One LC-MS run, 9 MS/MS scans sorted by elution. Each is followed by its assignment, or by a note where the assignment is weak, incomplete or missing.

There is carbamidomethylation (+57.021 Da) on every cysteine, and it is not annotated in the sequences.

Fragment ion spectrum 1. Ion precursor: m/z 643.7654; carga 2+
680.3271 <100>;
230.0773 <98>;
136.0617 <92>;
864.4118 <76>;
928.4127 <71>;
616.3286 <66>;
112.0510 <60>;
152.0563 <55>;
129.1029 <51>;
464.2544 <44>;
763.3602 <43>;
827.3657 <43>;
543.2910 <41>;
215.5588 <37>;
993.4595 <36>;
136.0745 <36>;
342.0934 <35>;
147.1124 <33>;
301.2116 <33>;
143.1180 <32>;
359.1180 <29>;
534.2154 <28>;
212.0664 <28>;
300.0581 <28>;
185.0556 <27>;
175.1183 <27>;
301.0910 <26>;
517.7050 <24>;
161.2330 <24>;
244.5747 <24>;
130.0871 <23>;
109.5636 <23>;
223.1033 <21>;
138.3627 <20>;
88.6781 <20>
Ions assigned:
129.1029: y1-H2O
130.0871: y1-NH3
147.1124: y1
212.0664: b2-H2O
230.0773: b2
342.0934: b3-NH3
359.1180: b3
464.2544: y4
616.3286: y6-CH4SO
680.3271: y6
827.3657: y7
864.4118: y8-CH4SO
928.4127: y8
993.4595: y9-CH4SO
Leading candidate: DNETM(ox)SEGM(ox)IK, 99%
Mods: oxidation on M5 and oxidation on M9
Bonds covered: 6 of 10

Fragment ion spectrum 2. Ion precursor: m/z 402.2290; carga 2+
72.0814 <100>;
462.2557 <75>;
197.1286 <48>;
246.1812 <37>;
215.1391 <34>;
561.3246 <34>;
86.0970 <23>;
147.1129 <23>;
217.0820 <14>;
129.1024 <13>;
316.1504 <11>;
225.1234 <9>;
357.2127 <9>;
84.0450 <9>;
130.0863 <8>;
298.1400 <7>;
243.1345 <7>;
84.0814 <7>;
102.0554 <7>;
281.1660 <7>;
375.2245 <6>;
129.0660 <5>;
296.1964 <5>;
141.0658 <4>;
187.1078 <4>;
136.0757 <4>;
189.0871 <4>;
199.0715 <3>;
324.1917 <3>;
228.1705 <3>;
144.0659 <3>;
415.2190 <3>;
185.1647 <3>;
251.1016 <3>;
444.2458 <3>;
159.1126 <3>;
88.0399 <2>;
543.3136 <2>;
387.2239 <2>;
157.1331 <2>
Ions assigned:
72.0814: immonium V
84.0450: immonium E-H2O
84.0814: immonium K-NH3
86.0970: immonium L/I
102.0554: a1
129.1024: y1-H2O
130.0863: y1-NH3
147.1129: y1
159.1126: int. VS-CO
187.1078: int. VS
189.0871: int. SE-CO
199.0715: int. SE-H2O
215.1391: a2
217.0820: int. SE
225.1234: b2-H2O
228.1705: y2-H2O
243.1345: b2
246.1812: y2
281.1660: y5²⁺
298.1400: int. VSE-H2O
316.1504: int. VSE
324.1917: b3-H2O
357.2127: y3-H2O
375.2245: y3
415.2190: int. VSEV
444.2458: y4-H2O
462.2557: y4
543.3136: y5-H2O
561.3246: y5
Leading candidate: ELVSEVK, 99%
Mods: none
Bonds covered: 5 of 6

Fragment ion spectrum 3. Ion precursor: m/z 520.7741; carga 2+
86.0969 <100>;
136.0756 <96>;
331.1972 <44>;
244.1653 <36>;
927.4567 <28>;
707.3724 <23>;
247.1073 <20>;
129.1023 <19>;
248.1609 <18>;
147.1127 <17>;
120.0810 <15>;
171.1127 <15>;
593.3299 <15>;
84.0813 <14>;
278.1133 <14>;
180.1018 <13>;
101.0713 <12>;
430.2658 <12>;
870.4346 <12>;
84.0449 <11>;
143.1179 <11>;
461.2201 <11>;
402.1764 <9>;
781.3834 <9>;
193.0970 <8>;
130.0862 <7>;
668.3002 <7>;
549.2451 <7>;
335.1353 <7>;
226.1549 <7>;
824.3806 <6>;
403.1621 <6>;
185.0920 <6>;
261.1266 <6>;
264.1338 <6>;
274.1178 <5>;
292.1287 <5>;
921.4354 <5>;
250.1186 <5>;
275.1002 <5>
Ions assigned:
84.0813: immonium K-NH3
86.0969: immonium L/I
129.1023: y1-H2O
130.0862: y1-NH3
136.0756: immonium Y
143.1179: a2
147.1127: y1
171.1127: b2
185.0920: int. SP
226.1549: y2-H2O
244.1653: y2
250.1186: int. YN-CO
278.1133: int. YN
331.1972: y3
335.1353: int. GYN
430.2658: y4
593.3299: y5
707.3724: y6
870.4346: y7
927.4567: y8
Leading candidate: LGYNYVSPK, 99%
Mods: none
Bonds covered: 8 of 8

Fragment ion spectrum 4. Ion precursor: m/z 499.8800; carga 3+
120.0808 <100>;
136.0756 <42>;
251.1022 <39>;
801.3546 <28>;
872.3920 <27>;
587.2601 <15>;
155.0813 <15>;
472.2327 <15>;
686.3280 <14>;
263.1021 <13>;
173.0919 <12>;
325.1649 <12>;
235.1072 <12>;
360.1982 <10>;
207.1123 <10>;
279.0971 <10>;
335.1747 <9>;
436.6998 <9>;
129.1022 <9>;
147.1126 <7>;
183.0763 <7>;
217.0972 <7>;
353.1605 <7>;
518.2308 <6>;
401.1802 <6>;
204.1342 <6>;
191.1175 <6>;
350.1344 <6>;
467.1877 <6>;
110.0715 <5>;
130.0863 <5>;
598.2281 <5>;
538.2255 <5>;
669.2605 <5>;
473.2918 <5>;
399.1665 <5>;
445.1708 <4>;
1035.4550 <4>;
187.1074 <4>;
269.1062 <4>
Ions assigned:
110.0715: immonium H
120.0808: immonium F
129.1022: y1-H2O
130.0863: y1-NH3
136.0756: immonium Y
147.1126: y1
173.0919: a2
183.0763: b2-H2O
187.1074: y2-NH3
204.1342: y2
207.1123: int. YA-CO
235.1072: int. YA
251.1022: int. DY-CO
263.1021: int. FD
269.1062: int. HM
279.0971: int. DY
335.1747: y3
350.1344: int. DYA
401.1802: y7²⁺
436.6998: y8²⁺
445.1708: b4-H2O
467.1877: int. DVDH
472.2327: y4
518.2308: y9²⁺
587.2601: y5
686.3280: y6
801.3546: y7
872.3920: y8
1035.4550: y9
Leading candidate: EAFDYADVDHMGK, 99%
Mods: none
Bonds covered: 9 of 12

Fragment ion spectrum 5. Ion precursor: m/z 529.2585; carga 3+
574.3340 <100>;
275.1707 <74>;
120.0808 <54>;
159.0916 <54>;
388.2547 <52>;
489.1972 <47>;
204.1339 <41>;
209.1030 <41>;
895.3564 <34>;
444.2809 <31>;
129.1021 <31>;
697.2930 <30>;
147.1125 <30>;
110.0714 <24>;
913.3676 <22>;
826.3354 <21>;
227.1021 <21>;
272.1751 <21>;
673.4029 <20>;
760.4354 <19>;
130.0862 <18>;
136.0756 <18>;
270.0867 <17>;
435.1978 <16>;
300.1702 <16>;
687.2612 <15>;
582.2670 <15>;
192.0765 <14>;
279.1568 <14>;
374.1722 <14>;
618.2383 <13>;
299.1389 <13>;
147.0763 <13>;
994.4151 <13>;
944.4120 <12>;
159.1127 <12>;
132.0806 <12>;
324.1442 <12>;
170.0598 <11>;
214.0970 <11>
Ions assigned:
110.0714: immonium H
120.0808: immonium F
129.1021: y1-H2O
130.0862: y1-NH3
147.1125: y1
159.0916: immonium W
204.1339: y2
209.1030: b2
227.1021: int. PE
272.1751: int. WL-CO
275.1707: y3
279.1568: y5-NH3²⁺
300.1702: int. WL
374.1722: int. PEF
388.2547: y4
435.1978: b4
489.1972: int. PEFD
574.3340: y5
582.2670: b5
618.2383: int. PEFDE
673.4029: y6
697.2930: b6
760.4354: y7
826.3354: b7
895.3564: b8-H2O
913.3676: b8
Leading candidate: AHPEFDESVWLAGK, 99%
Mods: none
Bonds covered: 11 of 13

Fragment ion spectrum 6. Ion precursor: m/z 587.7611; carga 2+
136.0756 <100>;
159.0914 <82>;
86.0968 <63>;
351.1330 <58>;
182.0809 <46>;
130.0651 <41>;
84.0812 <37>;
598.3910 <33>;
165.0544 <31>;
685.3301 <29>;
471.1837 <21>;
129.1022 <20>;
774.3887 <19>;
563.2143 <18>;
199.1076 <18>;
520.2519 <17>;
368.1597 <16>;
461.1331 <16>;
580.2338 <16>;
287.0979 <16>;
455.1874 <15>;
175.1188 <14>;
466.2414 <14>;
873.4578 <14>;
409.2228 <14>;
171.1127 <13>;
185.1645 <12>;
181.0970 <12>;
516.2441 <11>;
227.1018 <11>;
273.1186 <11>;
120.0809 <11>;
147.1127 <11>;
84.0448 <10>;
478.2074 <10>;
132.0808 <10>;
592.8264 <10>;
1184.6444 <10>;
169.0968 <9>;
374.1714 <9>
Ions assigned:
84.0448: immonium Q-NH3
136.0756: immonium Y
159.0914: immonium W
182.0809: y1
273.1186: int. SNA
368.1597: y2
478.2074: y3-H2O
563.2143: b6-NH3
580.2338: b6
Leading candidate: SGYSNAVQWY, 90%
Mods: none
Bonds covered: 3 of 9
Further peaks fit a co-eluting peptide: KVVISAPAGNDLPTIVYNVNHK, 4+, precursor 588.08. Ions: y1 147.1127, b6 598.3910, y6 774.3887, y7 873.4578, y10 1184.6444

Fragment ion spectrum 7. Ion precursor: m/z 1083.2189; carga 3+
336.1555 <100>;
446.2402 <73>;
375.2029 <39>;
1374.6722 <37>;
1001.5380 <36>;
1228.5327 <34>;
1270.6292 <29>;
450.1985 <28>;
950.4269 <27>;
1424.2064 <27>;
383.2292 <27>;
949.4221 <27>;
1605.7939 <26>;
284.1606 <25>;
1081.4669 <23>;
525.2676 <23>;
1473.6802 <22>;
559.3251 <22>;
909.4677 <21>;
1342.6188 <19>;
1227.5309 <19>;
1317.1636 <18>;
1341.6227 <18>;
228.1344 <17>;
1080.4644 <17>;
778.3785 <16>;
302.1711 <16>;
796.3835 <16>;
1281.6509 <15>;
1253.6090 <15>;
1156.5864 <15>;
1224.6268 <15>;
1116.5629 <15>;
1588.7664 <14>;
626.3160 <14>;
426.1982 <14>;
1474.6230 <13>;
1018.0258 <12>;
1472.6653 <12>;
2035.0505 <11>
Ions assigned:
284.1606: b3-H2O
302.1711: b3
383.2292: b4-H2O
1001.5380: y9
1018.0258: y19²⁺
1116.5629: y10
1224.6268: y23²⁺
1253.6090: b13-NH3
1270.6292: b13
1281.6509: y24²⁺
1317.1636: y25²⁺
1374.6722: y26²⁺
1424.2064: y27²⁺
2035.0505: y19
Leading candidate: TVTVVDANGNEIGTASIKDFVDGLQNQINSK, 90%
Mods: none
Bonds covered: 10 of 30
Further peaks fit a co-eluting peptide: NIFAIPAEQVTSTITQNPGY, 2+, precursor 1082.55. Ions: b2 228.1344, y3 336.1555, b3 375.2029, b4 446.2402, y4 450.1985, b5 559.3251

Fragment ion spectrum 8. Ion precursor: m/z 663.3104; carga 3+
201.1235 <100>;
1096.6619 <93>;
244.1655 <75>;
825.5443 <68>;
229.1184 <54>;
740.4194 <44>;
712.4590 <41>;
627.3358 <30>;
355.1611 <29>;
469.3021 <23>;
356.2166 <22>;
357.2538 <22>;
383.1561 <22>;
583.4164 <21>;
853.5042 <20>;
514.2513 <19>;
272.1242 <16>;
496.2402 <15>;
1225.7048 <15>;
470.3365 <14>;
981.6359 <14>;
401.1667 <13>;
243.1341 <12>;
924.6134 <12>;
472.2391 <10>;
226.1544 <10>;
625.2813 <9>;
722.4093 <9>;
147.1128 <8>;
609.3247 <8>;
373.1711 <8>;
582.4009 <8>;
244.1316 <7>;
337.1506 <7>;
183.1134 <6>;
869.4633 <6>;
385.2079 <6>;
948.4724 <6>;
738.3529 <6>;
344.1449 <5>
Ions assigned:
147.1128: y1
948.4724: y8
Leading candidate: FLSEDYEGVAEDIMELK, 60%; alternatively other, 40%
Further peaks fit a co-eluting peptide: VENGVLEILLPK, 2+, precursor 662.40. Ions: b2 229.1184, y2 244.1655, y4 470.3365, y5 583.4164, y6 712.4590, y7 825.5443, y8 924.6134, y9 981.6359

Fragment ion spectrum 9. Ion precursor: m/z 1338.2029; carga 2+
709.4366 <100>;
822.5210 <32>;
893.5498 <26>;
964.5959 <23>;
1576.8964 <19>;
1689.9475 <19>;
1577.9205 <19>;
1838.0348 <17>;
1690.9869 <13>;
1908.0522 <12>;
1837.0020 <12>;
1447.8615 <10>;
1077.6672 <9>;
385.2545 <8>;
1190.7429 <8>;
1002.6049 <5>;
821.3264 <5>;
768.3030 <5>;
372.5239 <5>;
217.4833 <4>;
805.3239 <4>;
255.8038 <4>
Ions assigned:
385.2545: y3
709.4366: y6
768.3030: b7
821.3264: b8-H2O
822.5210: y7
893.5498: y8
964.5959: y9
1077.6672: y10
1190.7429: y11
1447.8615: y13
1576.8964: y14
Leading candidate: ASTEDTYAFIEQELLAAIPNLPLR, 90%
Mods: none
Bonds covered: 10 of 23

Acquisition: The sample was obtained from Segatella baroniae B14. Experimental condition: strain: B14; material: cells; medium: M2-B. The proteins had been digested by trypsin. Peptides were fragmented with HCD and the spectra were recorded on Q Exactive HF.